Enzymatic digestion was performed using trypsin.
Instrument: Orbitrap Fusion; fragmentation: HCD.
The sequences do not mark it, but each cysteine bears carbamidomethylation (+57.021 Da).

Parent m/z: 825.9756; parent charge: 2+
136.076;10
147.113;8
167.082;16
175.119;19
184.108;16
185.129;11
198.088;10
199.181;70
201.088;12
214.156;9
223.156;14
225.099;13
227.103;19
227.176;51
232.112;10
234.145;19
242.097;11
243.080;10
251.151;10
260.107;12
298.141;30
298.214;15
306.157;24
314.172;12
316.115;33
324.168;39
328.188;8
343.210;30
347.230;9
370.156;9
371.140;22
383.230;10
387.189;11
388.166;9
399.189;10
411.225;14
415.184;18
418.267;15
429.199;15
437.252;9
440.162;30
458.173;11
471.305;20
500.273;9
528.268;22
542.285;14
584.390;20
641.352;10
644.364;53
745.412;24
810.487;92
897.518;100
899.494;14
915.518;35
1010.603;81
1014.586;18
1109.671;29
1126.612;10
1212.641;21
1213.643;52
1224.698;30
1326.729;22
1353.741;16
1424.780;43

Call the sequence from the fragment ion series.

Precursor neutral mass is 1649.937 Da (m/z 825.9756, charge state 2+).

The y ions, taken from the C-terminus, build up from water plus a proton (19.018):
y1 175.119: +156.101 = R
y3 343.210: +168.091 = a gap that may be A + P (this step gives no order)
y4 471.305: +128.095 = K
y5 584.390: +113.085 = L/I
y7 810.487: +226.097 = a gap that may be E + P (this step gives no order)
y8 897.518: +87.031 = S
y9 1010.603: +113.085 = L/I
y10 1109.671: +99.068 = V
y11 1224.698: +115.027 = D
y12 1353.741: +129.043 = E
y13 1424.780: +71.039 = A
Last y ion to MH+: 226.16 = maybe L/I + L/I

b ions: N-terminus first, starting mass one proton (1.007):
b2 227.176: +226.169 = maybe L/I + L/I
b3 298.214: +71.038 = A
b5 542.285: +244.071 = a gap that may be D + E, or M(+15.99) + P (this step gives no order)
b6 641.352: +99.067 = V

Combined: [226.169 Da]AEDVLS[226.097 Da]LK[168.091 Da]R. These steps give only the mass of each gap. Leu and Ile weigh the same, so both are written L.

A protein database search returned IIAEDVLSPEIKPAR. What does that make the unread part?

The gap of 226.169 is II, calculated 226.168.
The gap of 226.097 is PE, calculated 226.095.
The gap of 168.091 is PA, calculated 168.090.
The whole peptide comes to 1649.935 Da, against 1649.937 measured.

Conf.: 0.99
Annotated peaks:
175.12 → y1 +R
343.21 → y3 +PA
471.31 → y4 +K
584.39 → y5 +I
810.49 → y7 +PE
897.52 → y8 +S
1010.60 → y9 +L
1109.67 → y10 +V
1224.70 → y11 +D
1353.74 → y12 +E
1424.78 → y13 +A
227.18 → b2 +II
298.21 → b3 +A
542.29 → b5 +ED
641.35 → b6 +V
199.18 → a2
185.13 → internal IA
201.09 → internal AE
227.10 → internal PE
314.17 → internal IAE
316.12 → internal AED
328.19 → internal DVL
415.18 → internal AEDV
429.20 → internal IAED
Apparently also in the isolation window: QMQSYVGITPEAISK (2+, m/z 826.42): y1 147.11, y2 234.15, b2 260.11, y3 347.23, b3 388.17, y4 418.27, y6 644.36, y7 745.41, y9 915.52, y10 1014.59